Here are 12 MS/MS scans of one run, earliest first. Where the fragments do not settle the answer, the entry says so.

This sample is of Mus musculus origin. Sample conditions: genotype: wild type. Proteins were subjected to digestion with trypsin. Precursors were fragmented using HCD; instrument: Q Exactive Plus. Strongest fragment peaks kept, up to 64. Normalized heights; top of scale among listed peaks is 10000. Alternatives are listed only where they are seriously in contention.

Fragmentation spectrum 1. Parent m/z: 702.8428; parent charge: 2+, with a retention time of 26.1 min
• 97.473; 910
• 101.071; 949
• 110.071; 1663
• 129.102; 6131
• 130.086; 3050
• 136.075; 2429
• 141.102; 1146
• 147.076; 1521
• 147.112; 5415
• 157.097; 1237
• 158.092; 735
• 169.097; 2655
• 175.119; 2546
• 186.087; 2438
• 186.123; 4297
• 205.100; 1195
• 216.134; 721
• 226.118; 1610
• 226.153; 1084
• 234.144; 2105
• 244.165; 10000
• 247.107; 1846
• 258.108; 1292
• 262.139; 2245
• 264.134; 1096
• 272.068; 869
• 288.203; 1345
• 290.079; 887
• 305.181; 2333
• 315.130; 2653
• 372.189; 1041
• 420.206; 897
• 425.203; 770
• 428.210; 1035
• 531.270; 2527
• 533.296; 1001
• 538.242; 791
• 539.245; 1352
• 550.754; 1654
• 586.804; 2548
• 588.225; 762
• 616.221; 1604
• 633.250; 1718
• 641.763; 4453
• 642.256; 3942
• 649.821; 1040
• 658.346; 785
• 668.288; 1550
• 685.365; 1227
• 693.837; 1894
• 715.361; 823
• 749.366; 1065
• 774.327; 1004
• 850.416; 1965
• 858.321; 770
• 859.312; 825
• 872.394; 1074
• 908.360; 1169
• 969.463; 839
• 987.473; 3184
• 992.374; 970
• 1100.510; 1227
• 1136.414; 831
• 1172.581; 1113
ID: TMK[Carbamidomethyl]HTTDLDASK
Reliability: favoured
Peak assignments: 110.071 [imm. H], 129.102 [y1-H2O], 130.086 [y1-NH3], 147.112 [y1], 205.100 [a2], 216.134 [y2-H2O], 234.144 [y2], 305.181 [y3], 420.206 [y4], 533.296 [y5], 538.242 [b4-NH3], 550.754 [b9^2+], 586.804 [y10^2+], 693.837 [prec-H2O^2+], 749.366 [y7], 850.416 [y8], 872.394 [b7], 969.463 [y9-H2O], 987.473 [y9], 1100.510 [b9], 1172.581 [y10]

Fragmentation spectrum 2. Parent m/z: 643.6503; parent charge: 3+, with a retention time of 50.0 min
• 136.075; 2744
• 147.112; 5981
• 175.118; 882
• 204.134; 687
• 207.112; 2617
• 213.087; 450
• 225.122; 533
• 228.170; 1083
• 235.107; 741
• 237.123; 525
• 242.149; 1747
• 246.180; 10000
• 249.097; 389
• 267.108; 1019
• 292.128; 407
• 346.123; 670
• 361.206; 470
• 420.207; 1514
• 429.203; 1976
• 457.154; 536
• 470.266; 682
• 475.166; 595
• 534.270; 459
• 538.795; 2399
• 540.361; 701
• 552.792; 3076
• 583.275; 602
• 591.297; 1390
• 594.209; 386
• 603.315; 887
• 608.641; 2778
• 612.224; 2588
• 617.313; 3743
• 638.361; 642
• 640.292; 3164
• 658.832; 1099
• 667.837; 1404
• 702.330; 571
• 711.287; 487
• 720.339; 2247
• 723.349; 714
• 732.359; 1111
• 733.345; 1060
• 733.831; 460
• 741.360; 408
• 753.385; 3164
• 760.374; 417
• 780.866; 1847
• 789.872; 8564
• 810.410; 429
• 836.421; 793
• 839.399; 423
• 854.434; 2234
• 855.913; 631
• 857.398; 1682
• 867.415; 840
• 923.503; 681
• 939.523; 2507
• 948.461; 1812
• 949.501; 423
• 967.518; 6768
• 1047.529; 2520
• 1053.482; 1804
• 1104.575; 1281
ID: [Carbamidomethyl]-LGLMRDDTLHETEDVK
Reliability: outside chance
Peak assignments: 147.112 [y1], 228.170 [y2-H2O], 246.180 [y2], 346.123 [int(TED)], 361.206 [y3], 429.203 [y7^2+], 475.166 [int(ETED)], 591.297 [y5], 702.330 [y6-H2O], 720.339 [y6], 857.398 [y7]

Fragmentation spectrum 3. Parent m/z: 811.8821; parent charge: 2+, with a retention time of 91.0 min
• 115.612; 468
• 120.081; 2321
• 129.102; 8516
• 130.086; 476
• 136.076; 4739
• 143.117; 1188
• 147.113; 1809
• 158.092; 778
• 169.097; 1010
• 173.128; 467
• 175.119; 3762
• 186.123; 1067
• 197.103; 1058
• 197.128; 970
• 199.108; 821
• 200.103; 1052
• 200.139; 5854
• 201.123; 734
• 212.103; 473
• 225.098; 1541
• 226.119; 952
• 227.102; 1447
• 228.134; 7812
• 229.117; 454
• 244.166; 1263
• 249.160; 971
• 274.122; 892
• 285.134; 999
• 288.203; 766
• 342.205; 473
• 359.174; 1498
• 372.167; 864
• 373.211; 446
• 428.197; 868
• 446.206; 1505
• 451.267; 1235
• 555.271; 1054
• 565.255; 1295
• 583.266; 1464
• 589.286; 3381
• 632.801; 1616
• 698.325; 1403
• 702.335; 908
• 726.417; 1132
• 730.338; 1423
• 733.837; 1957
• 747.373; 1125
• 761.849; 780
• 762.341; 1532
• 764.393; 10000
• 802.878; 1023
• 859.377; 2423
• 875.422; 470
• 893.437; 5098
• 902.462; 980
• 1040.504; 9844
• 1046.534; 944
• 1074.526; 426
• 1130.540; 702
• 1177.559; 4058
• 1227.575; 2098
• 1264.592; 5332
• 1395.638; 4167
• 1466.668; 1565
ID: [Carbamidomethyl]-VAMSHFEPSEYIR
Reliability: probable
Peak assignments: 120.081 [imm. F], 129.102 [a1], 136.076 [imm. Y], 158.092 [y1-NH3], 175.119 [y1], 197.103 [int(SH-CO)], 199.108 [int(EP-CO)], 200.139 [a2], 225.098 [int(SH)], 227.102 [int(EP)], 228.134 [b2], 285.134 [int(HF)], 288.203 [y2], 359.174 [b3], 372.167 [int(SHF)], 428.197 [b4-H2O], 446.206 [b4], 451.267 [y3], 555.271 [a5], 565.255 [b5-H2O], 583.266 [b5], 589.286 [y9^2+], 632.801 [y10^2+], 698.325 [y11^2+], 702.335 [a6], 730.338 [b6], 733.837 [y12^2+], 747.373 [y6-NH3], 764.393 [y6], 802.878 [prec-H2O^2+], 859.377 [b7], 875.422 [y7-H2O], 893.437 [y7], 1040.504 [y8], 1177.559 [y9], 1264.592 [y10], 1395.638 [y11], 1466.668 [y12]

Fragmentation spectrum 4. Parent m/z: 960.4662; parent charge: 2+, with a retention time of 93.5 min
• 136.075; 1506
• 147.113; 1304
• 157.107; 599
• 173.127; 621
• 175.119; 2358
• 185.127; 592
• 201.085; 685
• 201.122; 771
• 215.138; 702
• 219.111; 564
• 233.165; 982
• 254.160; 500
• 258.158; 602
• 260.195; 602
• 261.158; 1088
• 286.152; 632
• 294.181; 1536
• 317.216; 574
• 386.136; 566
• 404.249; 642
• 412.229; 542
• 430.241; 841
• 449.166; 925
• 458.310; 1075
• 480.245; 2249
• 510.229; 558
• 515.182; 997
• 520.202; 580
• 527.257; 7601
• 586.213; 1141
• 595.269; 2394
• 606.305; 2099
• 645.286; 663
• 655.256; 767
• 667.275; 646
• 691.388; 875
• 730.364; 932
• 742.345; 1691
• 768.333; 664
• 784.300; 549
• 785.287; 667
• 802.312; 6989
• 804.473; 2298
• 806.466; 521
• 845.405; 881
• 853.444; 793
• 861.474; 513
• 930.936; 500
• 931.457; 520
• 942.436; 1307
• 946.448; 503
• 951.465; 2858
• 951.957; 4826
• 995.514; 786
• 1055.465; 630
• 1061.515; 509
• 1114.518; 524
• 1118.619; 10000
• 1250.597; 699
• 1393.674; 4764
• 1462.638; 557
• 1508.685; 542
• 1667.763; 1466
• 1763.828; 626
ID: RPSAN[Deamidated]C[Carbamidomethyl]DPYAVTEAIVR
Reliability: probable
Peak assignments: 136.075 [imm. Y], 157.107 [y1-H2O], 173.127 [int(VT-CO)], 175.119 [y1], 185.127 [int(AI)], 201.085 [int(EA)], 201.122 [int(VT)], 254.160 [b2], 412.229 [b4], 458.310 [y4], 510.229 [b5-NH3], 527.257 [b5], 784.300 [b7-H2O], 785.287 [b7-NH3], 802.312 [b7], 951.465 [prec-H2O^2+], 951.957 [prec-NH3^2+], 1118.619 [y10], 1393.674 [y12], 1462.638 [b13], 1508.685 [y13], 1763.828 [y16]

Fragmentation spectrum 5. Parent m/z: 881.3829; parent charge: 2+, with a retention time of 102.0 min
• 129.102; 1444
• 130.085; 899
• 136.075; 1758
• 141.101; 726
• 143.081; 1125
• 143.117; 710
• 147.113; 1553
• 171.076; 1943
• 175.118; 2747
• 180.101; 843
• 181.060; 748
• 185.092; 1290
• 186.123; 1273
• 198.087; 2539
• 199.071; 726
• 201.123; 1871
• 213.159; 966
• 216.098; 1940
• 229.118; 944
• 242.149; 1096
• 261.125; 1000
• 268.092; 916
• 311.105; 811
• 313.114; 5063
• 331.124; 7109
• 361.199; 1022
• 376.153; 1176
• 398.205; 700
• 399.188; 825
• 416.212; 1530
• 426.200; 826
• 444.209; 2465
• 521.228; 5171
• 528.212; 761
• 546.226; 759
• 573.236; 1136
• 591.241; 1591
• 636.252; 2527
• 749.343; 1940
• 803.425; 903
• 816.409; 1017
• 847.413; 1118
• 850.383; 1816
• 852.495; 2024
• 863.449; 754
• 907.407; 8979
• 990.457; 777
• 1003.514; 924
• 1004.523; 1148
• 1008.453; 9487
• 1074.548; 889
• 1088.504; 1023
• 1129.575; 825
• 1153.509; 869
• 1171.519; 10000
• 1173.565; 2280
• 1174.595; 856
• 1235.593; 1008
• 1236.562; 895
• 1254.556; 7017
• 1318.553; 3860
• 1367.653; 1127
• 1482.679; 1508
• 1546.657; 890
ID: [Carbamidomethyl]-GTDIM[Oxidation]YTGTLDC[Carbamidomethyl]WR
Reliability: favoured
Peak assignments: 136.075 [imm. Y], 175.118 [y1], 198.087 [b2-H2O], 201.123 [int(DI-CO)], 216.098 [b2], 229.118 [int(DI)], 261.125 [int(IM[Oxidation])], 311.105 [int(M[Oxidation]Y)], 313.114 [b3-H2O], 331.124 [b3], 361.199 [y2], 376.153 [int(DIM[Oxidation])], 416.212 [a4], 426.200 [b4-H2O], 444.209 [b4], 521.228 [y3], 573.236 [b5-H2O], 591.241 [b5], 636.252 [y4], 749.343 [y5], 850.383 [y6], 907.407 [y7], 990.457 [y8-H2O], 1008.453 [y8], 1153.509 [y9-H2O], 1171.519 [y9], 1254.556 [y10-CH4SO], 1318.553 [y10], 1546.657 [y12]

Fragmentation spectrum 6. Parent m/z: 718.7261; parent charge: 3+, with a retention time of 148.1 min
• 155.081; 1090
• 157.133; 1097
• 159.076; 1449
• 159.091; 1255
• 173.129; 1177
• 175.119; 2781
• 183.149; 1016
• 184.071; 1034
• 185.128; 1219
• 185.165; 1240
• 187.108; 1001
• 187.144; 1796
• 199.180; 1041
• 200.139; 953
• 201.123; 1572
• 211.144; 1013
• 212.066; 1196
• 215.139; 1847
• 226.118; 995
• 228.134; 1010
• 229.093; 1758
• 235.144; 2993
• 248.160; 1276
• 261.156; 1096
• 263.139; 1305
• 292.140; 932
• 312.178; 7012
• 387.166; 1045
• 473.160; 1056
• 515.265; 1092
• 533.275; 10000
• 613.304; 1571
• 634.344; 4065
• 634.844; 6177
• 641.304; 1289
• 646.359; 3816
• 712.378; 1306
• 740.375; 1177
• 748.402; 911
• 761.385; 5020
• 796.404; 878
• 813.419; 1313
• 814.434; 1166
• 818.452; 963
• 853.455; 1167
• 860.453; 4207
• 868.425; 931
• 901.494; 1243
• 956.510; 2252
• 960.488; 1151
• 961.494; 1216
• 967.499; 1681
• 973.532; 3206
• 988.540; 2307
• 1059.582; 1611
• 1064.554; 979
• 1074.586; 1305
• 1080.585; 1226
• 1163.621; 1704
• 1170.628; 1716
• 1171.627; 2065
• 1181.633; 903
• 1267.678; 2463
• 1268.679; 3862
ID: VYSPH[Carbamidomethyl]VLNLTLVDLPGMTK
Reliability: favoured
Peak assignments: 235.144 [a2], 248.160 [y2], 263.139 [b2], 515.265 [y5-H2O], 533.275 [y5], 641.304 [b5], 646.359 [y6], 712.378 [a6], 740.375 [b6], 761.385 [y7], 853.455 [b7], 860.453 [y8], 956.510 [y9-NH3], 967.499 [b8], 973.532 [y9], 1074.586 [y10], 1080.585 [b9], 1163.621 [b10-H2O], 1181.633 [b10]

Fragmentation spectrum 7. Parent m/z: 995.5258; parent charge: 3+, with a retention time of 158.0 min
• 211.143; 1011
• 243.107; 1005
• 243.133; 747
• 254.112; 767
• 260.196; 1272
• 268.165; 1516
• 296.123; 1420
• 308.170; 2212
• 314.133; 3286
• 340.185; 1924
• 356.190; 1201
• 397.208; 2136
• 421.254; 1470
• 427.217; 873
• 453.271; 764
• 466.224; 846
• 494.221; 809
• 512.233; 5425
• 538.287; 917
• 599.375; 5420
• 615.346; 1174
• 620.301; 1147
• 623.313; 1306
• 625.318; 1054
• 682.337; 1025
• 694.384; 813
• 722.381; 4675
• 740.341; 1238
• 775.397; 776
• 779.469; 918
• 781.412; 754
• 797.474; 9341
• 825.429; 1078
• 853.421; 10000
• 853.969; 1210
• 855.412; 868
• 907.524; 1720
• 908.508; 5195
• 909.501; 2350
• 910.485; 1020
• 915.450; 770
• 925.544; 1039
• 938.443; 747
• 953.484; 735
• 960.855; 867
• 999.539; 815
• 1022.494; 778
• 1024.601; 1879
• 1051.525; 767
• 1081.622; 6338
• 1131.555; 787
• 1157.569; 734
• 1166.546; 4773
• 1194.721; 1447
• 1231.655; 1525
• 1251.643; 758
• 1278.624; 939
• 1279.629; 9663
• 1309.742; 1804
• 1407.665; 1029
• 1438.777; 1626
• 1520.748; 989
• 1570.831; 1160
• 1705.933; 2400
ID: [Carbamidomethyl]-IHISDVMPTDLPGLEDLGVQPTPLELK
Reliability: uncertain
Close rivals: IH[Carbamidomethyl]ISDVMPTDLPGLEDLGVQPTPLELK (outside chance)
Peak assignments, assuming the first: 211.143 [int(LP)], 243.133 [int(LE)], 260.196 [y2], 268.165 [int(LPG)], 296.123 [int(PTD-H2O)], 308.170 [b2], 314.133 [int(PTD)], 340.185 [int(PLE)], 397.208 [int(PGLE)], 421.254 [b3], 427.217 [b7^2+], 453.271 [int(PLEL)], 512.233 [int(PGLED)], 538.287 [int(PTPLE)], 599.375 [y5], 623.313 [b5], 625.318 [int(PGLEDL)], 694.384 [a6], 722.381 [b6], 779.469 [y7-H2O], 797.474 [y7], 825.429 [a7], 853.421 [b7], 907.524 [y8-H2O], 908.508 [y8-NH3], 1024.601 [y9], 1051.525 [b9], 1081.622 [y10], 1166.546 [b10], 1251.643 [a11], 1279.629 [b11], 1309.742 [y12], 1438.777 [y13], 1705.933 [y16]

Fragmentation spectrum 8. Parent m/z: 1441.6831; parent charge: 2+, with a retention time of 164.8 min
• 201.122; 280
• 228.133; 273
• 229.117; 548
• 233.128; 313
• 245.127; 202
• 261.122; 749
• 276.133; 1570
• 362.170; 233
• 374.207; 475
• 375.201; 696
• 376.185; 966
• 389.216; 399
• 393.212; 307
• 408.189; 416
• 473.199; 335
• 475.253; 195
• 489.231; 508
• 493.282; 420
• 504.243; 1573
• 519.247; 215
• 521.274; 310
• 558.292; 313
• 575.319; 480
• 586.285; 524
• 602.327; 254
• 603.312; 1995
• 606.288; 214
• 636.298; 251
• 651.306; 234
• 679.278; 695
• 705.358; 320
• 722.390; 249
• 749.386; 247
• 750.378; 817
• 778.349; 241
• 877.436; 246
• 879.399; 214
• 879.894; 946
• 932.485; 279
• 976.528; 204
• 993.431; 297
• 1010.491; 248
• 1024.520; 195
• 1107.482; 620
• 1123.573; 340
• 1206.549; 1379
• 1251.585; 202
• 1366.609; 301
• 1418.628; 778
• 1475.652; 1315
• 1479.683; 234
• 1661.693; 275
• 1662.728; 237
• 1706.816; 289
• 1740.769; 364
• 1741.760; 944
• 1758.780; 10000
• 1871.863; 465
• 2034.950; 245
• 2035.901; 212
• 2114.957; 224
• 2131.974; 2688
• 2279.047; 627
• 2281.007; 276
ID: DLFQVFPYIPWGPDVNNTVC[Carbamidomethyl]TNER as its M+1 isotope
Reliability: secure
Peak assignments: 201.122 [a2], 228.133 [int(QV)], 229.117 [b2], 233.128 [int(PY-CO)], 245.127 [int(FP)], 261.122 [int(PY)], 276.133 [int(FQ)], 374.207 [int(PYI)], 375.201 [int(FQV)], 376.185 [b3], 389.216 [int(LFQ)], 408.189 [int(FPY)], 504.243 [b4], 519.247 [y4], 521.274 [int(FPYI)], 575.319 [a5], 586.285 [b5-NH3], 603.312 [b5], 679.278 [y5], 750.378 [b6], 778.349 [y6], 879.399 [y7], 879.894 [y15^2+], 993.431 [y8], 1010.491 [b8], 1107.482 [y9], 1123.573 [b9], 1206.549 [y10], 1418.628 [y12], 1475.652 [y13], 1740.769 [y15-H2O], 1741.760 [y15-NH3], 1758.780 [y15], 1871.863 [y16], 2114.957 [y18-NH3], 2131.974 [y18], 2279.047 [y19]

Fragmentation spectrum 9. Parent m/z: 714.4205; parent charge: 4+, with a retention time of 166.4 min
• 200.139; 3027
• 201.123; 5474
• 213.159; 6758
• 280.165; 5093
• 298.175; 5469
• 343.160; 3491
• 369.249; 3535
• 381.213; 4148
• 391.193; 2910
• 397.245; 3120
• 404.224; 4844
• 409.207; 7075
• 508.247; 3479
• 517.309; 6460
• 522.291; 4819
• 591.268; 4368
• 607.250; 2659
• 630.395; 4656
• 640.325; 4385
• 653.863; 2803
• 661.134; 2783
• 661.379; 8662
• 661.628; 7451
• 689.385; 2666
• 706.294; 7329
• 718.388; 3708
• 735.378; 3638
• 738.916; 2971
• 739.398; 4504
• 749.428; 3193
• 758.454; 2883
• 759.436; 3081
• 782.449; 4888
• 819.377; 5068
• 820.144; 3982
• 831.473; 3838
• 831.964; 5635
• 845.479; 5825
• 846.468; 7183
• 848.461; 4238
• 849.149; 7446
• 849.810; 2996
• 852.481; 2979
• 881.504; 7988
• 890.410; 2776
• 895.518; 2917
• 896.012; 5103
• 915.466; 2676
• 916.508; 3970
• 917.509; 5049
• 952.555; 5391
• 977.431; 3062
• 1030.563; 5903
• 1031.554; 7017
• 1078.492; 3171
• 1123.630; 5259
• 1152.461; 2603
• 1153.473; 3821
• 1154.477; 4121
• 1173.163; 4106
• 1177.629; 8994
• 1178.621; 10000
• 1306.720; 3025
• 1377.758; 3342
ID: VLPSIVNEVLKSVVAKFNASQ[Deamidated]LITQR
Reliability: favoured
Close rivals: VLPSIVNEVLKSVVAKFN[Deamidated]ASQLITQR (outside chance)
Peak assignments, assuming the first: 200.139 [int(AK)], 201.123 [int(SI)], 213.159 [b2], 280.165 [int(LPS-H2O)], 298.175 [int(LPS)], 343.160 [int(VNE)], 369.249 [a4], 397.245 [b4], 404.224 [y3], 517.309 [y4], 630.395 [y5], 653.863 [y11^2+], 661.379 [y24^4+], 661.628 [y24^4+ M+1], 689.385 [y12^2+], 738.916 [y13^2+], 749.428 [y20^3+], 759.436 [y6], 782.449 [y21^3+], 820.144 [y22^3+], 831.964 [y15^2+], 846.468 [y7], 849.149 [y23^3+], 852.481 [b8], 881.504 [y24^3+], 896.012 [y16^2+], 917.509 [y8], 952.555 [y17^2+], 1031.554 [y9], 1123.630 [y20^2+], 1173.163 [y21^2+], 1178.621 [y10], 1306.720 [y11], 1377.758 [y12]

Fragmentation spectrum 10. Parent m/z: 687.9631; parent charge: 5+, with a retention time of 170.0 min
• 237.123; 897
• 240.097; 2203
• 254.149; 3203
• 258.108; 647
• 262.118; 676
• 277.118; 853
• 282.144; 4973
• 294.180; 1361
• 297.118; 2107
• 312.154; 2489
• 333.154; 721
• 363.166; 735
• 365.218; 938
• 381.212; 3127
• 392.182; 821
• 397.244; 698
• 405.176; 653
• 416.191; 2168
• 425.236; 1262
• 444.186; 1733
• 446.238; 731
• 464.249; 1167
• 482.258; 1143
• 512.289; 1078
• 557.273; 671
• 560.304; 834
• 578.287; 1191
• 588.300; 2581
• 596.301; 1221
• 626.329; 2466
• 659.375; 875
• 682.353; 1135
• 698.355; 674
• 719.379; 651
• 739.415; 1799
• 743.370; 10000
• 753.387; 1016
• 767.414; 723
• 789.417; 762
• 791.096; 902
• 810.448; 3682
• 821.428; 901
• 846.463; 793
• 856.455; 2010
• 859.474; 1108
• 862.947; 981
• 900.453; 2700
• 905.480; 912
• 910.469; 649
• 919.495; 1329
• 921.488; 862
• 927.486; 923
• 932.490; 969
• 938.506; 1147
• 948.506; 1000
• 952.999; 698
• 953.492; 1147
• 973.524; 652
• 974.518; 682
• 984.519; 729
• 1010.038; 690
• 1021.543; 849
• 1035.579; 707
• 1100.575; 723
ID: EQGFLSFWRGNLANVIRYFPTQALNFAFK as its M+1 isotope
Reliability: probable
Peak assignments: 240.097 [b2-H2O], 258.108 [b2], 294.180 [y2], 297.118 [b3-H2O], 333.154 [int(QGF)], 365.218 [y3], 444.186 [b4-H2O], 446.238 [int(QGFL)], 512.289 [y4], 557.273 [b5-H2O], 626.329 [y5], 739.415 [y6], 810.448 [y7], 921.488 [y8-NH3], 938.506 [y8], 1021.543 [y9-H2O]

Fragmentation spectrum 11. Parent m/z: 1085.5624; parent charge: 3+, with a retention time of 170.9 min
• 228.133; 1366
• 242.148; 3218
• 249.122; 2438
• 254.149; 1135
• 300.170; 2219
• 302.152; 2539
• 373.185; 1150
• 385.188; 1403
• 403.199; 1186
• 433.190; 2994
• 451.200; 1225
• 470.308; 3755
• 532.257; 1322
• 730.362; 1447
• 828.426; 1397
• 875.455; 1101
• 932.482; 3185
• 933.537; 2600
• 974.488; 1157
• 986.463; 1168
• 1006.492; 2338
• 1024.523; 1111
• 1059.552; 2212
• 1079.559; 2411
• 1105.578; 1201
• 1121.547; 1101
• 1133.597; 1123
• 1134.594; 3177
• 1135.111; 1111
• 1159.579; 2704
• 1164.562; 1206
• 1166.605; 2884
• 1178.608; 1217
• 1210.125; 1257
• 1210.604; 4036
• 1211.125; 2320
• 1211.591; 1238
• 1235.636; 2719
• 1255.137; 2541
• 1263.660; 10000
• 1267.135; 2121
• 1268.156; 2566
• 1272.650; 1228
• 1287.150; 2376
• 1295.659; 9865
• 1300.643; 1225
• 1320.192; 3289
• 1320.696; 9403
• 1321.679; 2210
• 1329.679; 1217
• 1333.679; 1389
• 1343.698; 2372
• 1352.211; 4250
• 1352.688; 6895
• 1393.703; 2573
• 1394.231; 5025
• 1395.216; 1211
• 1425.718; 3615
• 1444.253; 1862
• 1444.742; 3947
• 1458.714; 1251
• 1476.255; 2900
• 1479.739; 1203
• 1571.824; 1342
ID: MAVTFIGNSTAIQELFKRISEQFTAM[Oxidation]FR as its M+2 isotope
Reliability: probable
Peak assignments: 302.152 [b3], 385.188 [b4-H2O], 403.199 [b4], 532.257 [b5-H2O], 1166.605 [y19^2+], 1210.125 [y20^2+], 1263.660 [y22-CH4SO^2+], 1267.135 [y21^2+], 1287.150 [y22-NH3^2+], 1295.659 [y22^2+], 1320.192 [y23-CH4SO^2+], 1320.696 [y23-CH4SO^2+ M+1], 1343.698 [y23-NH3^2+], 1352.211 [y23^2+], 1425.718 [y24^2+], 1444.253 [y25-CH4SO^2+], 1444.742 [y25-CH4SO^2+ M+1], 1476.255 [y25^2+]

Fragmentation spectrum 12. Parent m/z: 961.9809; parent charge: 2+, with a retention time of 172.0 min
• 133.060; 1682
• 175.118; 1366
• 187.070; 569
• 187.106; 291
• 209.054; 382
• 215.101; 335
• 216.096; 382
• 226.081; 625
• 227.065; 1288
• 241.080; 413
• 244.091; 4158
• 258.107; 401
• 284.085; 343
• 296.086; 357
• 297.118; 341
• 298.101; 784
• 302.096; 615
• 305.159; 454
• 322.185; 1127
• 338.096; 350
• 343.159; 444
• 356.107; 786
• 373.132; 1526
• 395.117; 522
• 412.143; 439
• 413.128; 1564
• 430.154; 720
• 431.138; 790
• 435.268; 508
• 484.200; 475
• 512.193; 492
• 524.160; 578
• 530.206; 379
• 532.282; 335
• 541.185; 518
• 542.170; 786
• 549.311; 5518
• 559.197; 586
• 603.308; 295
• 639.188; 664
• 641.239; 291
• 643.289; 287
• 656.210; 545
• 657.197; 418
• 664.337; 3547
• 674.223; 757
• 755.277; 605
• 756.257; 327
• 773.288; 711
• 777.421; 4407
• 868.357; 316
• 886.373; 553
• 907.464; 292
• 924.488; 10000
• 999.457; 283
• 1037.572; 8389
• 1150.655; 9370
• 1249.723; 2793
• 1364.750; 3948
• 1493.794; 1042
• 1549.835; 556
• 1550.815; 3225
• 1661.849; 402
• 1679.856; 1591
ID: DQEGQ[Deamidated]DVLLFIDNIFR
Reliability: secure
Peak assignments: 175.118 [y1], 187.070 [int(EG)], 187.106 [int(DV-CO)], 215.101 [int(DV)], 216.096 [a2], 226.081 [b2-H2O], 227.065 [b2-NH3], 244.091 [b2], 258.107 [int(QE)], 302.096 [int(GQ[Deamidated]D)], 305.159 [y2-NH3], 322.185 [y2], 343.159 [int(IDN)], 356.107 [b3-NH3], 373.132 [b3], 412.143 [b4-H2O], 413.128 [b4-NH3], 430.154 [b4], 431.138 [int(EGQ[Deamidated]D)], 435.268 [y3], 532.282 [y4-NH3], 541.185 [b5-H2O], 542.170 [b5-NH3], 549.311 [y4], 559.197 [b5], 656.210 [b6-H2O], 657.197 [b6-NH3], 664.337 [y5], 674.223 [b6], 755.277 [b7-H2O], 756.257 [b7-NH3], 773.288 [b7], 777.421 [y6], 868.357 [b8-H2O], 886.373 [b8], 907.464 [y7-NH3], 924.488 [y7], 999.457 [b9], 1037.572 [y8], 1150.655 [y9], 1249.723 [y10], 1364.750 [y11], 1493.794 [y12], 1550.815 [y13], 1661.849 [y14-H2O], 1679.856 [y14]